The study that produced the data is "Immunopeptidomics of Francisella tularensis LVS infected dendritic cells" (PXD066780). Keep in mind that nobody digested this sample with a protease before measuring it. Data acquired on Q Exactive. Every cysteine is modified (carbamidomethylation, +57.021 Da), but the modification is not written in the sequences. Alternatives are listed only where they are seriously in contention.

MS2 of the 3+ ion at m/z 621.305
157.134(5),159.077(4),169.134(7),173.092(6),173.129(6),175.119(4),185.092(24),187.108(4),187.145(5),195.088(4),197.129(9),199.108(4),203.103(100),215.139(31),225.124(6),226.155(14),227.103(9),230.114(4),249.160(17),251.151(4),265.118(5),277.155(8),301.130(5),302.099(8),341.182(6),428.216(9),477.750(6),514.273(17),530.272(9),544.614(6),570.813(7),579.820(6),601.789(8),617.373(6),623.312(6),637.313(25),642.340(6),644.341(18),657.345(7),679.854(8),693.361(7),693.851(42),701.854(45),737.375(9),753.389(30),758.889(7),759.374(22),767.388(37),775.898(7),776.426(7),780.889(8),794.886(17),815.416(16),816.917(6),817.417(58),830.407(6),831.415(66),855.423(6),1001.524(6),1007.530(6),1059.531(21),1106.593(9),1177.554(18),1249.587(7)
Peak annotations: y2 (203.103), b12^2+ (701.854), a2 (185.092), b13^2+ (759.374), b9 (1059.531), b14^2+ (794.886), b7^2+ (428.216), b9^2+ (530.272), b7 (855.423), b15^2+ (830.407), b3 (341.182), int. AAS (230.114)
Best match: DPKLTYHGFTLEDAASP [fairly high, 90%]
Calculated mass: 1860.8894 Da | Explained intensity: 30% | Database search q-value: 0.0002 | Source protein: TGF-beta receptor type-2 (Tgfbr2, Q62312) | Species: Mus musculus